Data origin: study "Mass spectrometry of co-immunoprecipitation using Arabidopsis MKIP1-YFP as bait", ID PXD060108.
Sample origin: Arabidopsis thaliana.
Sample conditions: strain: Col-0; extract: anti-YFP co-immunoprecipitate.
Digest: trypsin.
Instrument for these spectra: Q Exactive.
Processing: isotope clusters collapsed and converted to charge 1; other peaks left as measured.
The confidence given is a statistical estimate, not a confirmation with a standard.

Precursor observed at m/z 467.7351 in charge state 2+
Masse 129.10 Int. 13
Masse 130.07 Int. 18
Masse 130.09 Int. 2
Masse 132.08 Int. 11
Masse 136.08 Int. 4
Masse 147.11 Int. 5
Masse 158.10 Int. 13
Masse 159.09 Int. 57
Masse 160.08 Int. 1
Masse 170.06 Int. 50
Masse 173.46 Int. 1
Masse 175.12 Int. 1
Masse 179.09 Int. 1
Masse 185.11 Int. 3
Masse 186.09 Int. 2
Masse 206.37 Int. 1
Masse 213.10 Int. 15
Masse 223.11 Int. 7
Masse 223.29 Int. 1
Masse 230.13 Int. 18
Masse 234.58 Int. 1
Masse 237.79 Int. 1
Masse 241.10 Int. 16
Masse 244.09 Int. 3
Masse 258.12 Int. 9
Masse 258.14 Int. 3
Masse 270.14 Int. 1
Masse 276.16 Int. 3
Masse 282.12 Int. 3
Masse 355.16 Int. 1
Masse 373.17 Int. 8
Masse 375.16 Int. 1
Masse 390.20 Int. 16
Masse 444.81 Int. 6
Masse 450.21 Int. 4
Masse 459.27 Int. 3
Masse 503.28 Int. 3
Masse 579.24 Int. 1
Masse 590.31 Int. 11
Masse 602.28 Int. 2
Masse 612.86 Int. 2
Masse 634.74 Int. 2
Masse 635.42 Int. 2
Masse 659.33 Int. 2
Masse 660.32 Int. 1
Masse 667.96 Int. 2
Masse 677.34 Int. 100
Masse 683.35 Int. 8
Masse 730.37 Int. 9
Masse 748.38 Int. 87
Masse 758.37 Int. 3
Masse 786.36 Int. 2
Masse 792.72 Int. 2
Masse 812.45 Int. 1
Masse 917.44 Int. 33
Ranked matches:
* WASSLNEK - firm
Modifications: none; Precursor error: +0.1 ppm; Intensity explained: 61%; Bonds covered: 7 of 7; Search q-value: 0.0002; Residues whose order the peaks leave open: none
Ions assigned: y1-H2O 129.10, y1-NH3 130.09, y1 147.11, Imm-W 159.09, a2 230.13, NE internal 244.09, b2 258.12, y2-H2O 258.14, y2 276.16, y3-NH3 373.17, y3 390.20, y4 503.28, y5 590.31, y6-H2O 659.33, y6-NH3 660.32, y6 677.34, y7-H2O 730.37, y7 748.38